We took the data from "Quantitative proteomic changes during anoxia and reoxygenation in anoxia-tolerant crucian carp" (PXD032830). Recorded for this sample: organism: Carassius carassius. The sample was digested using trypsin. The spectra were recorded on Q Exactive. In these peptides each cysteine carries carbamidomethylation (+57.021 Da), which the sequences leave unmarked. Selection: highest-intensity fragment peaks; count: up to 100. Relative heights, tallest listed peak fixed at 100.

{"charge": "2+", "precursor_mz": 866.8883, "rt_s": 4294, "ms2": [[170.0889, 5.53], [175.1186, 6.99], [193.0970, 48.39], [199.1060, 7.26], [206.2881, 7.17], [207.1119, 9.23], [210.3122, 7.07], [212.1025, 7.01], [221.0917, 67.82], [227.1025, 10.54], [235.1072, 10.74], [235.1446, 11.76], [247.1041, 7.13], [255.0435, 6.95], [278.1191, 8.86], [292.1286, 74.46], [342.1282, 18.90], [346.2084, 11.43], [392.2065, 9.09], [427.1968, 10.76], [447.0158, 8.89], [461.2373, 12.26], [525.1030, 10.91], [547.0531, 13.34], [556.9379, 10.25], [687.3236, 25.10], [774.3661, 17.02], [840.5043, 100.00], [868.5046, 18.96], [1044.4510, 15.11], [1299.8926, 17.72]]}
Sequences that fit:
- GYAYVEFESPEDAQK	0.90
Modifications: none | Molecular formula: C78H109N17O28 | Error: -0.4 ppm | Bonds covered: 6 of 14 | Precursor neutral mass: 1731.762 Da
Matched peaks: 292.1286 = b3+ | 221.0917 = b2+ | 193.0970 = a2+ | 687.3236 = y6+ | 342.1282 = internal-PED | 774.3661 = y7+ | 461.2373 = y4+ | 346.2084 = y3+ | 235.1072 = internal-YA | 227.1025 = internal-PE | 207.1119 = internal-YA-CO | 199.1060 = internal-PE-CO